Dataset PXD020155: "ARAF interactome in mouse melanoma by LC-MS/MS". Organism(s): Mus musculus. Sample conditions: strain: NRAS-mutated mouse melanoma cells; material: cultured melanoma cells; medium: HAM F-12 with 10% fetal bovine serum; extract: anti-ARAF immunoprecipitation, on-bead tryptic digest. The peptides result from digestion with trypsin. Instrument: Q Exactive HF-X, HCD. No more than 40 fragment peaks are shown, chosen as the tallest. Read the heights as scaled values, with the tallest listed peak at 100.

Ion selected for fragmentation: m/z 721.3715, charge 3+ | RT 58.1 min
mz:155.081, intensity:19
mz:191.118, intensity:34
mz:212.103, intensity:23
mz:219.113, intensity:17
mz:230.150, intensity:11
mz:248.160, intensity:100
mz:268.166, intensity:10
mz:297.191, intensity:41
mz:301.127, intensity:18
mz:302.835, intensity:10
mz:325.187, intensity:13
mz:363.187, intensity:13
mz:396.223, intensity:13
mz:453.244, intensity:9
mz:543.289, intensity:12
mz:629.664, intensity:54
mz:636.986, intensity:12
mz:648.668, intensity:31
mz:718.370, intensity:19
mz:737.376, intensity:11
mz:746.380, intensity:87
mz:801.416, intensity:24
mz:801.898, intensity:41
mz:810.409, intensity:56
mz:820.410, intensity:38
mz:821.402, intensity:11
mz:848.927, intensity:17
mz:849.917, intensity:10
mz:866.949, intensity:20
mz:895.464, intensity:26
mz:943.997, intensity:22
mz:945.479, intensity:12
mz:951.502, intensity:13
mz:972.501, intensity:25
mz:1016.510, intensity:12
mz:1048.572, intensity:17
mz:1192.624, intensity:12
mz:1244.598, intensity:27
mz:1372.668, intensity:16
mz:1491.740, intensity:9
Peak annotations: y2 +TK (248.160), y3 +D (363.187), y9 (1048.572), y11 +GS (1192.624), y15 (1491.740), y15 2+ (746.380), y16 2+ +Q (810.409), y17 2+ +L (866.949), y18 2+ +G (895.464), y19 2+ +P (943.997), y19 3+ (629.664), y20 2+ +G (972.501), y20 3+ (648.668), b2 +AF (219.113), b6 (543.289), y2-H2O (230.150), y15-H2O 2+ (737.376), y16-H2O 2+ (801.416), y16-NH3 2+ (801.898), a2 (191.118), int(GP) (155.081), int(GPG) (212.103), int(PGL) (268.166), int(GPGL) (325.187), int(PGLQ) (396.223), int(PGLQG) (453.244)
Likeliest peptide: AFGPGLQGGNAGSPARFTIDTK
Est. probability: 90%
Chemical formula: C95H148N28O30 | Calculated monoisotopic mass: 2161.0916 Da | Mass error: +0.5 ppm | Cleavages seen: 10 of 21 | Source protein: Filamin-A (Flna, Q8BTM8) | Protein positions: 1072-1093 | Organism: Mus musculus | Observed mass: 2161.093 Da | Residues whose order the peaks leave open: A1-F2, G8-A11, G12-S13, P14-I19, T21-K22